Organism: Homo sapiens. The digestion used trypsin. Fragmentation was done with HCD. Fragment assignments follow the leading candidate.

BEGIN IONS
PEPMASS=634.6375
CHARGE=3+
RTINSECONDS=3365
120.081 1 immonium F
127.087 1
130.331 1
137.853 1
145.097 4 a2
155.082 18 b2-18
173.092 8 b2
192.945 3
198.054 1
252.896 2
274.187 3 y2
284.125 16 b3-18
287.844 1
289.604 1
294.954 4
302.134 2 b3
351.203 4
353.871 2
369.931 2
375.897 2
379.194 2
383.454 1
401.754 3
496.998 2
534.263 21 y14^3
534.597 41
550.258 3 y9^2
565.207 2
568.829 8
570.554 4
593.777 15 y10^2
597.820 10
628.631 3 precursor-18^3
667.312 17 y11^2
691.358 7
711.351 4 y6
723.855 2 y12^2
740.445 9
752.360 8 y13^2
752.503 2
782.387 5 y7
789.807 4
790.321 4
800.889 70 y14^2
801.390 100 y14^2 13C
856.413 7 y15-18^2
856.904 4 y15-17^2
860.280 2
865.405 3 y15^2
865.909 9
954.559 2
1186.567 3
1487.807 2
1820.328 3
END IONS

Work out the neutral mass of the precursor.
A neutral mass of 1900.891 Da follows from (m/z − 1.00728) × 3.

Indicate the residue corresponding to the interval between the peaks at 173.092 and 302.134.
gap=129.042; residue=glutamate (E); residue mass=129.043

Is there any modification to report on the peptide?
Nope.

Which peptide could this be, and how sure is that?
1. ATEPGLFSMWAHNGEVR: 99%